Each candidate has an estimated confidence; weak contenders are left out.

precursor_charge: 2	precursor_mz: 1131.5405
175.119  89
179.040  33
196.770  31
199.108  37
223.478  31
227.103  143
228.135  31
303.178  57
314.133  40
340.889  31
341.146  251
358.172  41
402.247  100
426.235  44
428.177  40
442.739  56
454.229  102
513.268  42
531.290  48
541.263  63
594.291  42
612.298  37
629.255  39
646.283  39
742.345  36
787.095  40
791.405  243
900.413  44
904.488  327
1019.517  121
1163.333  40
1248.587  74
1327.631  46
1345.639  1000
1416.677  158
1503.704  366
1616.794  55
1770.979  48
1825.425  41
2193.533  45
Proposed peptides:
1) AFSPENLSAPGGDDLPYEVQR, probability 99%
Mods: none; Monoisotopic mass: 2261.0600 Da; Error: +2.8 ppm; Source protein: Aspartoacylase (aspa, A0A8P4KHP3); Order not shown by the fragments: A1-N6, G11-D13, P16-Y17
Annotated peaks: 175.119 (y1), 199.108 (PE-CO internal), 227.103 (PE internal), 228.135 (NL internal), 303.178 (y2), 314.133 (SPE internal), 341.146 (PEN internal), 402.247 (y3), 428.177 (SPEN internal), 454.229 (PENL internal), 531.290 (y4), 541.263 (PENLS internal), 612.298 (PENLSA internal), 629.255 (b6-NH3), 646.283 (b6), 742.345 (b7-NH3), 791.405 (y6), 900.413 (b9-NH3), 904.488 (y7), 1019.517 (y8), 1248.587 (y11), 1327.631 (y12-H2O), 1345.639 (y12), 1416.677 (y13), 1503.704 (y14), 1616.794 (y15)

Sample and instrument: Origin (species): Dicentrarchus labrax. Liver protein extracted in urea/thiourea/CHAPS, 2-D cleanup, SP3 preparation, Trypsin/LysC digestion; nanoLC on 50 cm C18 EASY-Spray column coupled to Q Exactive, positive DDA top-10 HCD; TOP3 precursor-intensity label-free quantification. Sample conditions: material: liver; time: 85 days of feeding. The proteins were cleaved with trypsin. Measurements were performed with Q Exactive as the instrument.